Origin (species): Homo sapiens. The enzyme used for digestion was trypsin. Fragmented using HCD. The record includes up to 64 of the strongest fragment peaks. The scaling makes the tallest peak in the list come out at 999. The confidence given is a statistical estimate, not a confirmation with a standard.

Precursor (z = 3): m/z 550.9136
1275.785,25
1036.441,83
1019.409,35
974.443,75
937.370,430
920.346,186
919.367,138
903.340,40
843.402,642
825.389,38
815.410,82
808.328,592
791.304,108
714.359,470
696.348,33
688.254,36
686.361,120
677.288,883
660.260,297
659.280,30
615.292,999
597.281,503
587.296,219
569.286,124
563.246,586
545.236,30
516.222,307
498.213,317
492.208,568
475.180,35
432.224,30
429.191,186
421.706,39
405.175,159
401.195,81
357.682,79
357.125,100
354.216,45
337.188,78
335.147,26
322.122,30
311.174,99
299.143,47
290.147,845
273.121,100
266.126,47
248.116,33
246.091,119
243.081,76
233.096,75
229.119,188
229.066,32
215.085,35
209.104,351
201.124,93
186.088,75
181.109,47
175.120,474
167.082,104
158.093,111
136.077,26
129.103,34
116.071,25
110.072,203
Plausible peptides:
1. HAGYSVVEMNASDDR (99%)
Mods: none
Precursor error: +5.2 ppm
Bond coverage: 13 of 14
Source protein: Chromosome transmission fidelity protein 18 homolog (CHTF18, Q8WVB6)
Protein positions: 390-404
Peaks accounted for: 175.120 y1, 290.147 y2, 405.175 y3, 492.208 y4, 563.246 y5, 677.288 y6, 808.328 y7, 937.370 y8, 1036.441 y9, 209.104 b2, 266.126 b3, 429.191 b4, 516.222 b5, 615.292 b6, 714.359 b7, 357.682 b7++, 843.402 b8, 974.443 b9, 158.093 y1-NH3, 273.121 y2-NH3, 475.180 y4-NH3, 659.280 y6-H2O, 660.260 y6-NH3, 791.304 y7-NH3, 919.367 y8-H2O, 920.346 y8-NH3, 1019.409 y9-NH3, 248.116 b3-H2O, 498.213 b5-H2O, 597.281 b6-H2O, 299.143 b6-H2O++, 696.348 b7-H2O, 825.389 b8-H2O, 181.109 a2, 401.195 a4, 587.296 a6, 686.361 a7, 815.410 a8, 545.236 precursor-NH3+++, 186.088 NA internal, 201.124 VE-CO internal, 229.119 VE internal, 246.091 MN internal, 110.072 imm H, 136.077 imm Y